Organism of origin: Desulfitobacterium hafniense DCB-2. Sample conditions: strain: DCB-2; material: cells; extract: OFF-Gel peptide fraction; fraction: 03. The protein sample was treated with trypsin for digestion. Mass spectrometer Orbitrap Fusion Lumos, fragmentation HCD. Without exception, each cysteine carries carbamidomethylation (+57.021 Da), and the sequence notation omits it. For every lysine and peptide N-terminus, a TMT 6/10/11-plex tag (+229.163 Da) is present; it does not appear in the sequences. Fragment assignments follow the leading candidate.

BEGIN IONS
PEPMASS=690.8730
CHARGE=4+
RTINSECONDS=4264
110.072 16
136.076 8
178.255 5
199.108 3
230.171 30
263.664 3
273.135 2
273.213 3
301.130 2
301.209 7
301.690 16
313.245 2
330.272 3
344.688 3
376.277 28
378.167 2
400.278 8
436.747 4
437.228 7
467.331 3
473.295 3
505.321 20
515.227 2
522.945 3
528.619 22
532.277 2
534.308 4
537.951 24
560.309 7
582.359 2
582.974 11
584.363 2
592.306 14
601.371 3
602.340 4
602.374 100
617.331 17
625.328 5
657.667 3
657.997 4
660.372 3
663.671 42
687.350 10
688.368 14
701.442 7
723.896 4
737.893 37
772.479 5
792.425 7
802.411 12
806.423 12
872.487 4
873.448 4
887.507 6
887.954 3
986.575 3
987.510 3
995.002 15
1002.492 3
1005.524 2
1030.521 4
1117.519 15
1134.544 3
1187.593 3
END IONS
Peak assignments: y(1) +K 376.277 | y(2) +E 505.321 | y(3) +P 602.374 | y(3)^2 301.690 | y(4) +V 701.442 | y(5) +A 772.479 | y(6) +D 887.507 | y(7) +V 986.575 | b(1) +A 301.209 | b(2) +V 400.278 | b(3) +C 560.309 | b(4) +G 617.331 | b(5) +A 688.368 | b(6) +N 802.411 | b(7) +A 873.448 | b(8) +E 1002.492 | b(9) +D 1117.519 | b(10)^2 +K 737.893 | b(11)^2 +H 806.423 | b(11)^3 537.951 | b(12)^2 +Y 887.954 | b(12)^3 592.306 | b(13)^3 +V 625.328 | b(14)^2 +D 995.002 | b(14)^3 663.671 | b(15)^2 +A 1030.521 | b(15)^3 687.350 | y(3)-H2O 584.363 | a(1) 273.213 | a(5) 660.372 | int. HY-CO 273.135 | int. HY 301.130 | int. YVD 378.167 | int. DK 473.295 | int. HYVD 515.227 | int. EDK 602.340 | H immonium 110.072 | Y immonium 136.076 | cleaved tag 230.171
Candidates, best first:
  AVCGANAEDKHYVDAVPEK - confident, 99%
Modifications: only the fixed ones
Chemical formula: C112[13C]12H197N28[15N]3O37S
Precursor error: +3.9 ppm
Residues whose order the peaks leave open: none